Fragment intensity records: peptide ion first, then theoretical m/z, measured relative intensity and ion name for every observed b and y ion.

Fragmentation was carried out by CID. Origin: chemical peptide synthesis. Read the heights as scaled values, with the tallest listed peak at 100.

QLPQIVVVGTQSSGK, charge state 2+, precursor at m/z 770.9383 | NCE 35
242.150 = 3 <b2>
291.166 = 1 <y3>
332.667 = 1 <y7^2>
339.203 = 6 <b3>
378.198 = 4 <y4>
382.201 = 1 <y8^2>
467.261 = 1 <b4>
481.269 = 1 <y10^2>
506.257 = 3 <y5>
580.345 = 6 <b5>
601.841 = 1 <y12^2>
607.305 = 9 <y6>
650.367 = 100 <y13^2>
664.326 = 49 <y7>
679.414 = 9 <b6>
706.909 = 4 <y14^2>
763.394 = 23 <y8>
778.482 = 3 <b7>
862.463 = 43 <y9>
877.551 = 16 <b8>
934.572 = 5 <b9>
961.531 = 32 <y10>
1035.620 = 2 <b10>
1074.615 = 9 <y11>
1163.678 = 2 <b11>
1202.674 = 2 <y12>
1250.710 = 1 <b12>
1299.727 = 39 <y13>
1337.742 = 1 <b13>
1394.764 = 2 <b14>
1412.811 = 1 <y14>

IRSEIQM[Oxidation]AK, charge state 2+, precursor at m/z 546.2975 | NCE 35
218.150 = 28 <y2>
247.126 = 1 <y4^2>
270.192 = 17 <b2>
300.179 = 2 <b5^2>
357.224 = 6 <b3>
364.208 = 10 <b6^2>
365.185 = 31 <y3>
368.189 = 1 <y6^2>
437.726 = 36 <b7^2>
473.245 = 8 <b8^2>
486.267 = 78 <b4>
489.755 = 7 <y8^2>
493.244 = 13 <y4>
599.351 = 49 <b5>
606.328 = 36 <y5>
727.410 = 100 <b6>
735.371 = 5 <y6>
822.403 = 41 <y7>
874.445 = 39 <b7>
945.482 = 62 <b8>
978.504 = 1 <y8>

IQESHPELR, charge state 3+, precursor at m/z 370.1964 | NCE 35
175.119 = 1 <y1>
209.126 = 1 <y3^2>
242.150 = 27 <b2>
257.653 = 48 <y4^2>
288.203 = 8 <y2>
298.145 = 9 <b5^2>
346.672 = 1 <b6^2>
369.698 = 1 <y6^2>
411.193 = 2 <b7^2>
417.246 = 3 <y3>
434.220 = 100 <y7^2>
458.225 = 1 <b4>
498.249 = 54 <y8^2>
514.298 = 29 <y4>
595.283 = 7 <b5>
651.357 = 1 <y5>
692.336 = 1 <b6>
738.389 = 1 <y6>
821.379 = 1 <b7>
867.432 = 1 <y7>

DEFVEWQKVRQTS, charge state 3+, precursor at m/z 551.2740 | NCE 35
207.098 = 1 <y2>
245.077 = 12 <b2>
246.132 = 1 <y4^2>
335.156 = 1 <y3>
359.714 = 1 <y6^2>
392.145 = 5 <b3>
423.743 = 1 <y7^2>
491.214 = 4 <b4>
491.257 = 4 <y4>
516.783 = 5 <y8^2>
581.282 = 12 <b9^2>
581.304 = 12 <y9^2>
590.326 = 1 <y5>
620.256 = 1 <b5>
630.838 = 17 <y10^2>
659.333 = 1 <b10^2>
704.373 = 100 <y11^2>
718.421 = 1 <y6>
723.362 = 1 <b11^2>
768.894 = 1 <y12^2>
773.886 = 4 <b12^2>
806.336 = 1 <b6>
934.394 = 1 <b7>

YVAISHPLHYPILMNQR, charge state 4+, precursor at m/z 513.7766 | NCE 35
175.119 = 1 <y1>
209.114 = 1 <y3^2>
263.139 = 6 <b2>
274.634 = 1 <y4^2>
303.178 = 1 <y2>
331.176 = 1 <y5^2>
334.176 = 1 <b3>
336.179 = 1 <b6^2>
340.187 = 1 <b9^3>
391.206 = 1 <y9^3>
394.542 = 1 <b10^3>
417.220 = 3 <y3>
426.893 = 2 <b11^3>
436.245 = 7 <y7^2>
441.248 = 1 <b8^2>
447.260 = 1 <b4>
461.252 = 1 <y11^3>
464.587 = 7 <b12^3>
502.282 = 2 <b13^3>
506.938 = 1 <y12^3>
509.777 = 1 <b9^2>
517.776 = 1 <y8^2>
534.292 = 1 <b5>
548.261 = 5 <y4>
573.643 = 5 <y14^3>
586.306 = 1 <y9^2>
591.309 = 5 <b10^2>
597.323 = 100 <y15^3>
626.663 = 1 <b16^3>
630.345 = 6 <y16^3>
639.835 = 1 <b11^2>
642.848 = 1 <y10^2>
661.345 = 5 <y5>
671.351 = 1 <b6>
691.374 = 2 <y11^2>
696.377 = 6 <b12^2>
752.919 = 4 <b13^2>
759.904 = 1 <y12^2>
768.404 = 1 <b7>
774.429 = 1 <y6>
803.420 = 1 <y13^2>
818.439 = 1 <b14^2>
859.962 = 1 <y14^2>
871.482 = 1 <y7>
875.461 = 1 <b15^2>
881.488 = 1 <b8>
895.480 = 1 <y15^2>
1018.547 = 1 <b9>
1034.545 = 1 <y8>
1181.610 = 1 <b10>
1284.688 = 1 <y10>
1391.747 = 1 <b12>

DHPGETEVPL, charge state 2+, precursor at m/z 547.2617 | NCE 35
229.155 = 31 <y2>
253.093 = 2 <b2>
319.132 = 35 <b6^2>
328.223 = 4 <y3>
350.146 = 2 <b3>
407.167 = 4 <b4>
433.188 = 24 <b8^2>
457.266 = 14 <y4>
481.714 = 100 <b9^2>
489.748 = 78 <y9^2>
536.210 = 4 <b5>
558.313 = 2 <y5>
637.258 = 2 <b6>
687.356 = 4 <y6>
744.377 = 4 <y7>
766.300 = 2 <b7>
841.430 = 1 <y8>
865.369 = 20 <b8>
962.421 = 15 <b9>
978.489 = 2 <y9>

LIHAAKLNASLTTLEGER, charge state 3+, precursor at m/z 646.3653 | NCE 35
182.621 = 1 <b3^2>
218.139 = 1 <b4^2>
227.175 = 3 <b2>
302.158 = 1 <y5^2>
304.162 = 1 <y2>
361.183 = 16 <y3>
364.234 = 13 <b3>
374.247 = 3 <b7^2>
403.206 = 3 <y7^2>
431.269 = 4 <b8^2>
435.271 = 6 <b4>
466.787 = 5 <b9^2>
490.226 = 27 <y4>
503.264 = 6 <y9^2>
506.309 = 9 <b5>
510.303 = 21 <b10^2>
538.783 = 26 <y10^2>
566.846 = 20 <b11^2>
603.310 = 38 <y5>
617.369 = 35 <b12^2>
634.404 = 100 <b6>
652.346 = 2 <y12^2>
667.893 = 13 <b13^2>
704.357 = 35 <y6>
716.394 = 13 <y13^2>
724.435 = 18 <b14^2>
747.488 = 8 <b7>
751.912 = 74 <y14^2>
787.431 = 41 <y15^2>
788.956 = 15 <b15^2>
805.405 = 58 <y7>
817.467 = 4 <b16^2>
855.960 = 28 <y16^2>
861.531 = 8 <b8>
881.989 = 6 <b17^2>
912.502 = 7 <y17^2>
918.489 = 16 <y8>
932.568 = 6 <b9>
1005.521 = 8 <y9>
1019.600 = 4 <b10>
1076.558 = 3 <y10>
1132.684 = 3 <b11>
1190.601 = 1 <y11>
1233.731 = 2 <b12>
1303.685 = 1 <y12>

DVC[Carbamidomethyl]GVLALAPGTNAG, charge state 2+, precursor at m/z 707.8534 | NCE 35
215.103 = 1 <b2>
261.119 = 3 <y3>
362.167 = 1 <y4>
375.133 = 2 <b3>
419.188 = 2 <y5>
432.155 = 7 <b4>
516.241 = 78 <y6>
531.223 = 17 <b5>
587.278 = 100 <y7>
644.307 = 22 <b6>
700.362 = 4 <y8>
715.344 = 7 <b7>
771.400 = 15 <y9>
828.428 = 100 <b8>
884.484 = 20 <y10>
899.466 = 67 <b9>
983.552 = 4 <y11>
996.518 = 2 <b10>
1040.573 = 2 <y12>
1053.540 = 1 <b11>
1154.587 = 3 <b12>
1200.604 = 1 <y13>
1268.630 = 1 <b13>
1299.673 = 1 <y14>
1339.667 = 1 <b14>

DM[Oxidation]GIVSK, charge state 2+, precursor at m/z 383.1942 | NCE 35
147.113 = 7 <y1>
234.145 = 28 <y2>
252.163 = 29 <y5^2>
263.070 = 30 <b2>
320.091 = 6 <b3>
325.681 = 16 <y6^2>
333.213 = 57 <y3>
433.175 = 15 <b4>
446.297 = 8 <y4>
503.319 = 100 <y5>
532.244 = 12 <b5>
619.276 = 7 <b6>
650.354 = 1 <y6>

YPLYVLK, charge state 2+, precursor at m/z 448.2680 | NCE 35
147.113 = 6 <y1>
260.197 = 3 <y2>
261.123 = 12 <b2>
318.210 = 2 <y5^2>
359.265 = 3 <y3>
366.736 = 100 <y6^2>
374.207 = 4 <b3>
522.329 = 14 <y4>
537.271 = 1 <b4>
635.413 = 53 <y5>
636.339 = 15 <b5>
732.465 = 51 <y6>
749.423 = 7 <b6>